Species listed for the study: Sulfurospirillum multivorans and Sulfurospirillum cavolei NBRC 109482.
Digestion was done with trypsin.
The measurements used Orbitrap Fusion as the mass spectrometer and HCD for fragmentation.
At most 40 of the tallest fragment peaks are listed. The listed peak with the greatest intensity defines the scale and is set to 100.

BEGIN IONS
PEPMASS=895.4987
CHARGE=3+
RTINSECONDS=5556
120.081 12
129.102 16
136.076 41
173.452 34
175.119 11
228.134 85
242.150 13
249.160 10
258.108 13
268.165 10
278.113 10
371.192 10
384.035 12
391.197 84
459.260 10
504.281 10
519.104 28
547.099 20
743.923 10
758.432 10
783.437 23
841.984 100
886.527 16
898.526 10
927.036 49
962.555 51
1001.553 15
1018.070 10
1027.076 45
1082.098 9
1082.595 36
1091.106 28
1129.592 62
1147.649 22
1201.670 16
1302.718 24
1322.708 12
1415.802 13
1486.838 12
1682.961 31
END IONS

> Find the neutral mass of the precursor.
Result 2683.474 Da; calc: (m/z − 1.00728) × 3.

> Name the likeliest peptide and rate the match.
INYLQEAGLPVALTTVDKLVQWGR 0.99

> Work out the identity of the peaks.
841.984 y15^2, 228.134 b2, 391.197 b3, 962.555 y18^2, 927.036 y17^2, 1027.076 y19^2, 136.076 immonium Y, 1682.961 y15, 1091.106 y20^2, 1302.718 y11, 1147.649 y21^2, 886.527 y7, 1201.670 y10, 1001.553 y8, 258.108 int(QE), 1415.802 y12, 242.150 int(LQ), 1486.838 y13, 175.119 y1, 758.432 y6, 268.165 int(GLP), 278.113 int(NY), 504.281 b4, 743.923 y13^2, 1018.070 y19-18^2, 371.192 int(LQE), 898.526 y16^2, 1082.098 y20-18^2

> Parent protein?
NADH-quinone oxidoreductase subunit B (nuoB, A0AA86DX13, Sulfurospirillum multivorans), residues 6 to 29.